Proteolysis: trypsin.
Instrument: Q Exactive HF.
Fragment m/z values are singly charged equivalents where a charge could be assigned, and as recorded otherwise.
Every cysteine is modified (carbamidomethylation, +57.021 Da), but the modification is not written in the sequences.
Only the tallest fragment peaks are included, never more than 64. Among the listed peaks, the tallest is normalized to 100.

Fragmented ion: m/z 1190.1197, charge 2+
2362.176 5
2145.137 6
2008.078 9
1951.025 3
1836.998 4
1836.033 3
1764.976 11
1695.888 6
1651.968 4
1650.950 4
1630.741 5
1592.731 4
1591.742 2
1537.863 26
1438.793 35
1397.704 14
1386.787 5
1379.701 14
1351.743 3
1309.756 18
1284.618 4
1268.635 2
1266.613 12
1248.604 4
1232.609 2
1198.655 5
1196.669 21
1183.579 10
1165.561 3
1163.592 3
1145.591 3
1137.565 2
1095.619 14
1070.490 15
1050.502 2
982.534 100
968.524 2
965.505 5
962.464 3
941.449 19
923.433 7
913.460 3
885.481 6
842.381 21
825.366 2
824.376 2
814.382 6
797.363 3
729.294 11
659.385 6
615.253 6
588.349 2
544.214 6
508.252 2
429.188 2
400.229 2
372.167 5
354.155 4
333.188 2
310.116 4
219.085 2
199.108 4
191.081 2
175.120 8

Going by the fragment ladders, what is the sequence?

The precursor appears at m/z 1190.1197 with charge 2+; its neutral mass is 2378.225 Da.

y ions read from the C-terminal end; the starting point is water plus a proton (19.018):
y1 175.120: +156.102 = R
y3 333.188: +158.068 = a gap (could be A + S, or G + T, in either order)
y? 588.349: +255.161 = a gap (could be R + V, in either order)
y? 659.385: +71.036 = A
y? 885.481: +226.096 = a gap (could be E + P, in either order)
y? 982.534: +97.053 = P
y? 1095.619: +113.085 = L/I
y? 1196.669: +101.050 = T
y? 1309.756: +113.087 = L/I
y? 1438.793: +129.037 = E
y? 1537.863: +99.070 = V
y? 1650.950: +113.087 = L/I
y? 1764.976: +114.026 = N
y? 2008.078: +243.102 = a gap (could be D + K, or D + Q, or E + N, or G + W, in either order)
y? 2145.137: +137.059 = H
Subtracting the last y ion from MH+: 234.10 = a gap (could be A + Y, or F + S, or H + P, in either order)

Here is the b series, read from the N-terminus and starting from a proton (1.007):
b? 372.167: +371.160 = a gap, not read here
b? 429.188: +57.021 = G
b? 544.214: +115.026 = D
b? 615.253: +71.039 = A
b? 729.294: +114.041 = N
b? 842.381: +113.087 = L/I
b? 941.449: +99.068 = V
b? 1070.490: +129.041 = E
b? 1183.579: +113.089 = L/I
b? 1284.618: +101.039 = T
b? 1397.704: +113.086 = L/I

Putting the steps together: [234.10 Da]HGDANLVELTLP[226.096 Da]A[255.161 Da][158.068 Da]R. This is not a full sequence. L = Leu or Ile.

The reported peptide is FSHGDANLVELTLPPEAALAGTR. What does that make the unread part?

234.10 Da is FS, whose residues add up to 234.100.
226.096 Da is PE, whose residues add up to 226.095.
255.161 Da is ALA, whose residues add up to 255.158.
158.068 Da is GT, whose residues add up to 158.069.
The whole peptide comes to 2378.223 Da, against 2378.225 measured.

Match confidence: 0.99
Explained peaks: 175.120 is y1 | 333.188 is y3 | 588.349 is y6 | 659.385 is y7 | 885.481 is y9 | 982.534 is y10 | 1095.619 is y11 | 1196.669 is y12 | 1309.756 is y13 | 1438.793 is y14 | 1537.863 is y15 | 1650.950 is y16 | 1764.976 is y17 | 1836.033 is y18 | 2008.078 is y20 | 2145.137 is y21 | 372.167 is b3 | 429.188 is b4 | 544.214 is b5 | 615.253 is b6 | 729.294 is b7 | 842.381 is b8 | 941.449 is b9 | 1070.490 is b10 | 1183.579 is b11 | 1284.618 is b12 | 1397.704 is b13 | 965.505 is y10-17 | 354.155 is b3-18 | 824.376 is b8-18 | 923.433 is b9-18 | 1165.561 is b11-18 | 1266.613 is b12-18 | 1379.701 is b13-18 | 814.382 is a8 | 913.460 is a9 | 310.116 is int HGD